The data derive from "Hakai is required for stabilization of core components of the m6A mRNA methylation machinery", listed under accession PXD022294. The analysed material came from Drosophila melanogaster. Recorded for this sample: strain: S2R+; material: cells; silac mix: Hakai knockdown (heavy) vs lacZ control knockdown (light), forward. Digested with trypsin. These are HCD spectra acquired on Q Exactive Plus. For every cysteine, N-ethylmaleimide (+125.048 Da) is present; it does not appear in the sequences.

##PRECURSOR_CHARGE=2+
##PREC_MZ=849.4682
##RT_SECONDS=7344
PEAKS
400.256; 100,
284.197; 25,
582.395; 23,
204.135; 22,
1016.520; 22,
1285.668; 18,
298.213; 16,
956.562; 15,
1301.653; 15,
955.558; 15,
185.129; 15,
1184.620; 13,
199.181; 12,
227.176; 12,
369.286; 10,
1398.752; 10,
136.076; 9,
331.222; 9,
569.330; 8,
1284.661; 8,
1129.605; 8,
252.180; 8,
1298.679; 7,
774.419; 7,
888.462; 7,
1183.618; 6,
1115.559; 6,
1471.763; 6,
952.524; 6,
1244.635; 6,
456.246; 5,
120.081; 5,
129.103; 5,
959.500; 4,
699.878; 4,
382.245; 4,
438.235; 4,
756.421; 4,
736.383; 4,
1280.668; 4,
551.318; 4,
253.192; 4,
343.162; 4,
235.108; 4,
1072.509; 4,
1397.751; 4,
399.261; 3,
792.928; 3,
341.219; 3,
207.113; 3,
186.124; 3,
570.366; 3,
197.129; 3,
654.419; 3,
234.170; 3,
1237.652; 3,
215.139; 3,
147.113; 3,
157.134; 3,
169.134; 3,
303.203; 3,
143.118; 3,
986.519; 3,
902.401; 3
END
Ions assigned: y1-H2O (129.10), y1 (147.11), int. PV-CO (169.13), y2-H2O (186.12), int. PV (197.13), a2 (199.18), y2 (204.14), b2 (227.18), b3 (284.20), y3 (303.20), int. LGLG (341.22), int. GLGD (343.16), y4-H2O (382.25), y4 (400.26), b6-H2O (551.32), b6 (569.33), y6 (570.37), y16(2+) (736.38), y8 (774.42), y17(2+) (792.93), y9 (888.46), y11-CH4SO (952.52), y10 (959.50), y11 (1016.52), y12 (1129.61), y14-CH4SO (1237.65), y13 (1244.64), b14-H2O (1280.67), b14 (1298.68), y14 (1301.65), y16 (1471.76)
Leading candidate: ILGLGDLGANGM(ox)GIPVGK
Chance of being right: 99%
Modified residues: oxidation on M12 | Elemental formula: C74H128N20O23S | Backbone bonds with an ion: 15 of 17 | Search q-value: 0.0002 | Measured neutral mass: 1696.922 Da